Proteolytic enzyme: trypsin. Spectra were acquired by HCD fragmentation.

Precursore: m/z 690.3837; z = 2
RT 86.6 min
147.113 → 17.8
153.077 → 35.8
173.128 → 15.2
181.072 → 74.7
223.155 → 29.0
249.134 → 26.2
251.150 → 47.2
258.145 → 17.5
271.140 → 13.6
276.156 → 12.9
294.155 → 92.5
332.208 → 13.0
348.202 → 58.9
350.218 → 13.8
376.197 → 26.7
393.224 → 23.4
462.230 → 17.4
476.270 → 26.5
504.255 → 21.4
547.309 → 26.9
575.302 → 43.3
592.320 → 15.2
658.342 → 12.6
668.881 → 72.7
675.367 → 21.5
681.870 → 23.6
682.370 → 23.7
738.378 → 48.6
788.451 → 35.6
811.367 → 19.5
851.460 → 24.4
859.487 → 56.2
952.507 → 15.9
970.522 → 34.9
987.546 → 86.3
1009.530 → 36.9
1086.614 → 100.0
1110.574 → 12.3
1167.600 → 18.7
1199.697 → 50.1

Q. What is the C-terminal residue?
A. Lysine, i.e. K.

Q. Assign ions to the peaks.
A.
147.113 → y1 +K
276.156 → y2 +E
476.270 → y4 +SL
547.309 → y5 +A
675.367 → y6 +Q
788.451 → y7 +L
859.487 → y8 +A
987.546 → y9 +Q
1086.614 → y10 +V
1199.697 → y11 +L
181.072 → b1 +(carb)-H
294.155 → b2 +L
393.224 → b3 +V
592.320 → b5 +QA
258.145 → y2-H2O
658.342 → y6-NH3
970.522 → y9-NH3
504.255 → b4-NH3
153.077 → a1
681.870 → prec-NH3++
682.370 → prec-NH3++ 13C

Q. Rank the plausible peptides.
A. (carb)-HLVQALQASLEK
Confidence: 99%
Competing matches: none

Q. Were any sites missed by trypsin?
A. No missed sites.

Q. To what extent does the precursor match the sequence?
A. Expected m/z 690.3857; deviation -2.9 ppm.

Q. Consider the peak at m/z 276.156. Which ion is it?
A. The m/z 276.156 peak is y2, meaning the last 2 residues (EK), charge 1+.

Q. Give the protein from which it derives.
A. Golgin subfamily A member 3 (GOLGA3, Q08378), residues 1172 to 1183.